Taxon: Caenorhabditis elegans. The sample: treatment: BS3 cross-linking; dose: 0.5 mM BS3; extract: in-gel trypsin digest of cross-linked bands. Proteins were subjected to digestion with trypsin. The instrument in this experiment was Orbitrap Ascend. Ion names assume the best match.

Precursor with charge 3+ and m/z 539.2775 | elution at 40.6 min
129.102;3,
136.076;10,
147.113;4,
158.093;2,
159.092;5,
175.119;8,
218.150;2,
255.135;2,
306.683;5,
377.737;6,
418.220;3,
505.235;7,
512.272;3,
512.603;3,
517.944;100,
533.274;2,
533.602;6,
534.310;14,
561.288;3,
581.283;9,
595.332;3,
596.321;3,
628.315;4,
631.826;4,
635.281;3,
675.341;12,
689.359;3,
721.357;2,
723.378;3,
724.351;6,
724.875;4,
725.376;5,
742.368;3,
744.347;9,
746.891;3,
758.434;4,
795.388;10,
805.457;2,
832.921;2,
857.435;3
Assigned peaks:
| m/z | ion |
|---|---|
| 136.08 | Y immonium |
| 158.09 | y1-NH3 |
| 159.09 | W immonium |
| 175.12 | y1 |
| 306.68 | b4 2+ |
| 418.22 | y3 |
| 517.94 | precursor-CH4SO 3+ |
| 533.27 | precursor-H2O 3+ |
| 533.60 | precursor-NH3 3+ |
| 581.28 | y4 |
| 595.33 | b4-NH3 |
| 628.32 | b9 2+ |
| 721.36 | b10 2+ |
| 742.37 | b5-NH3 |
| 744.35 | y5 |
| 857.44 | y6 |
What it could be: {"[+57.0215]-RRLEM[+15.9949]IYYGWR": 0.55, "RRLE[+57.0215]M[+15.9949]IYYGWR": 0.15, "anything else": 0.30}
The site of the modification is ambiguous.
Precursor neutral mass: 1614.811 Da